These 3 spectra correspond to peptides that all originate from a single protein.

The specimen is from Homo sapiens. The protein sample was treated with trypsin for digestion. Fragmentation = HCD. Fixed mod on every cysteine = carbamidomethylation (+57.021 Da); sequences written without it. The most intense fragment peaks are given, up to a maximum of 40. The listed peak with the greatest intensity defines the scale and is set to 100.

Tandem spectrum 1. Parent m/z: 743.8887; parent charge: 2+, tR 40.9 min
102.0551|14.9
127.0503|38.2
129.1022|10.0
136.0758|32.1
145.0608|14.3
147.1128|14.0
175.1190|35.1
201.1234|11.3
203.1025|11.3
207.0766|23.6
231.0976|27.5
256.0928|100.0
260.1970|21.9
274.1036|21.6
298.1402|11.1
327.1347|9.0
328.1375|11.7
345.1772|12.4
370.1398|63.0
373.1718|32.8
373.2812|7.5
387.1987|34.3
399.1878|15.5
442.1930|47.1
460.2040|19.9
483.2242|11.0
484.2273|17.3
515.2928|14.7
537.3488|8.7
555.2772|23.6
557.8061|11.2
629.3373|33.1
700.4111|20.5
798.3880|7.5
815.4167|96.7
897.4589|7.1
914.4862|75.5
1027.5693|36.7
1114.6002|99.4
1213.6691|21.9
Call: [Carbamyl]-TEVSLVWNKPDR - 0.99
Peak identities:
| m/z | ion |
|---|---|
| 175.1190 | y1 |
| 387.1987 | y3 |
| 515.2928 | y4 |
| 629.3373 | y5 |
| 815.4167 | y6 |
| 914.4862 | y7 |
| 1027.5693 | y8 |
| 1114.6002 | y9 |
| 557.8061 | y9(2+) |
| 1213.6691 | y10 |
| 145.0608 | b1 |
| 274.1036 | b2 |
| 373.1718 | b3 |
| 460.2040 | b4 |
| 798.3880 | y6-17 |
| 897.4589 | y7-17 |
| 256.0928 | b2-18 |
| 442.1930 | b4-18 |
| 555.2772 | b5-18 |
| 345.1772 | a3 |
| 201.1234 | internal SL |
| 102.0551 | immonium E |

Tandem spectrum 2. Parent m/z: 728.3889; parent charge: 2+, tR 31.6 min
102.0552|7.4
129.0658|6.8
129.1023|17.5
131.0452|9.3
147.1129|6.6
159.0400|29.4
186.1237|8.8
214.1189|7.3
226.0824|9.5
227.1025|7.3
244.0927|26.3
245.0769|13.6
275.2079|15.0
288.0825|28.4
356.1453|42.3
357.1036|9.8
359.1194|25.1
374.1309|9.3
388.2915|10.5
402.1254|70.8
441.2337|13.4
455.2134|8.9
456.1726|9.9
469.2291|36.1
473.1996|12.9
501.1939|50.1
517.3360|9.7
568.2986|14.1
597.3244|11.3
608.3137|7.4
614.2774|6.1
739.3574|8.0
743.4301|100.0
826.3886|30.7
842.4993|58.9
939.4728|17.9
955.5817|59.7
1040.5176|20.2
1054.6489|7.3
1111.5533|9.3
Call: [Carbamyl]-DENVIVPEEIKK - 0.99
Peak identities:
| m/z | ion |
|---|---|
| 147.1129 | y1 |
| 275.2079 | y2 |
| 388.2915 | y3 |
| 517.3360 | y4 |
| 743.4301 | y6 |
| 842.4993 | y7 |
| 955.5817 | y8 |
| 1054.6489 | y9 |
| 159.0400 | b1 |
| 288.0825 | b2 |
| 402.1254 | b3 |
| 501.1939 | b4 |
| 614.2774 | b5 |
| 129.1023 | y1-18 |
| 131.0452 | a1 |
| 374.1309 | a3 |
| 473.1996 | a4 |
| 186.1237 | internal NV-28 |
| 214.1189 | internal NV |
| 226.0824 | internal EN-18 |
| 227.1025 | internal PE |
| 244.0927 | internal EN |
| 356.1453 | internal PEE |
| 455.2134 | internal VPEE |
| 469.2291 | internal PEEI |
| 597.3244 | internal PEEIK |
| 102.0552 | immonium E |

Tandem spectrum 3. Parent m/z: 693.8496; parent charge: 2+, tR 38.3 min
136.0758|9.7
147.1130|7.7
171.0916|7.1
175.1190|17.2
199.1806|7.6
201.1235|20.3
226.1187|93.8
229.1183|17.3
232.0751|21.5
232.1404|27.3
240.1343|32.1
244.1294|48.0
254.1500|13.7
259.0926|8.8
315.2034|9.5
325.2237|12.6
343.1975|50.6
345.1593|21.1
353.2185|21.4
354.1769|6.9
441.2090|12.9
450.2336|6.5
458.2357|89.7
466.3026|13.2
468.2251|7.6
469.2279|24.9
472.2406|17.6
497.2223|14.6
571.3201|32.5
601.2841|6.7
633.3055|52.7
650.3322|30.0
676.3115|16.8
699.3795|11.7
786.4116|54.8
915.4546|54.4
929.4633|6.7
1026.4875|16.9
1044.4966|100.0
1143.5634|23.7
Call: [Carbamyl]-SLVEESQLPEGR - 0.99
Peak identities:
| m/z | ion |
|---|---|
| 175.1190 | y1 |
| 232.1404 | y2 |
| 458.2357 | y4 |
| 571.3201 | y5 |
| 699.3795 | y6 |
| 786.4116 | y7 |
| 915.4546 | y8 |
| 1044.4966 | y9 |
| 1143.5634 | y10 |
| 244.1294 | b2 |
| 343.1975 | b3 |
| 472.2406 | b4 |
| 601.2841 | b5 |
| 929.4633 | b8 |
| 441.2090 | y4-17 |
| 1026.4875 | y9-18 |
| 226.1187 | b2-18 |
| 315.2034 | a3 |
| 201.1235 | internal VE-28 |
| 229.1183 | internal VE |
| 259.0926 | internal EE |

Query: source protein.
Titin (TTN, Q8WZ42).